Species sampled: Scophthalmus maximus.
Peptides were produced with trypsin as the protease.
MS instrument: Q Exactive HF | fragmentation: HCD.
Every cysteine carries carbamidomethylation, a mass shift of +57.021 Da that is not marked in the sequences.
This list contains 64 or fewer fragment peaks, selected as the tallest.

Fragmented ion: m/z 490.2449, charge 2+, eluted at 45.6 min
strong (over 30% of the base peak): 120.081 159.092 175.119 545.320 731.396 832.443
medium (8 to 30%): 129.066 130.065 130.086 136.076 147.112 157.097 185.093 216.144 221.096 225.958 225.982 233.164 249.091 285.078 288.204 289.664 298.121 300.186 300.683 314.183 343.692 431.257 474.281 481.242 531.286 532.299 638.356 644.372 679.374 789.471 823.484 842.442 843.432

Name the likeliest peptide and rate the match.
{"M[Oxidation]TWAWLR": 0.99}

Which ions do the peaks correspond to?
W immonium 159.092; y1 175.119; b2-CH4SO 185.093; a2 221.096; b2 249.091; y2 288.204; y3 474.281; prec-H2O++ 481.242; y4 545.320; y5 731.396; y6 832.443

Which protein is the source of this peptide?
Toll-like receptor 2 (SMAX5B_004468, A0A2U9B0F4), residues 626 to 632; number of other genes with the same peptide: 1.

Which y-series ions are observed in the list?
y1, y2, y3, y4, y5 and y6.

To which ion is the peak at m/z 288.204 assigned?
The ion y2 accounts for m/z 288.204: the last 2 residues (LR), charge 1+.

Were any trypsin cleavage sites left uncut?
No, none.